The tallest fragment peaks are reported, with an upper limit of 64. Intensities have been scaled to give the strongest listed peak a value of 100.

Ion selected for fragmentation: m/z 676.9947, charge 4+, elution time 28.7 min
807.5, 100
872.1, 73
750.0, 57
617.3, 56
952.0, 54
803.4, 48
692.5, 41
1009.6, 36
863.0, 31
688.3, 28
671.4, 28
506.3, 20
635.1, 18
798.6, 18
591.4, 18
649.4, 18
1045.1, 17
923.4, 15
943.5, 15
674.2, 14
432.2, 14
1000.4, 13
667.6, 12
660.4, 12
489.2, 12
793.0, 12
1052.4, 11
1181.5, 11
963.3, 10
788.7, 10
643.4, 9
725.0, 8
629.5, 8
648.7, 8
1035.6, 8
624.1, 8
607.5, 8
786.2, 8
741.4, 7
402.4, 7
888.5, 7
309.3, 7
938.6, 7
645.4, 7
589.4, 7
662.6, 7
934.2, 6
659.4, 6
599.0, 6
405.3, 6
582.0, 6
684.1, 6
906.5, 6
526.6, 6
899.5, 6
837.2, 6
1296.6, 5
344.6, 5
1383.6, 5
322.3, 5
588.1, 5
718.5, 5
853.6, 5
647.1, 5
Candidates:
#1 RC[Carbamidomethyl]DGQADC[Carbamidomethyl]EDDSDEENC[Carbamidomethyl]GC[Carbamidomethyl]KER (prob. 99%)
PTMs: carbamidomethylation on C2, carbamidomethylation on C8, carbamidomethylation on C17 and carbamidomethylation on C19 | Error: +0.3 ppm | Share of listed intensity explained: 72% | Bond coverage: 14 of 21 | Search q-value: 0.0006 | Organism: Pogona vitticeps
Fragment assignments: 309.3 (b5(2+)), 344.6 (b6(2+)), 402.4 (b7(2+)), 405.3 (y6(2+)), 432.2 (b3 or y3), 489.2 (b4), 589.4 (a5), 591.4 (y9(2+)), 617.3 (b5), 635.1 (y15(3+)), 649.4 (y5), 688.3 (b6), 692.5 (y11(2+)), 750.0 (y12(2+)), 786.2 (b7-17), 798.6 (y13-18(2+)), 803.4 (b7), 807.5 (y13(2+)), 863.0 (y14-18(2+)), 872.1 (y14(2+)), 906.5 (y7-17), 923.4 (y7), 952.0 (y15(2+)), 963.3 (b8), 1000.4 (y16-18(2+)), 1009.6 (y16(2+)), 1045.1 (y17(2+)), 1052.4 (y8), 1181.5 (y9), 1296.6 (y10), 1383.6 (y11)

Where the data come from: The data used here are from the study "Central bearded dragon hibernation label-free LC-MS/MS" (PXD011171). The sample was obtained from Pogona vitticeps. The digesting enzyme was trypsin. The measurements were made on Orbitrap Fusion Lumos. The fragment scans are low resolution (about ±0.5 m/z).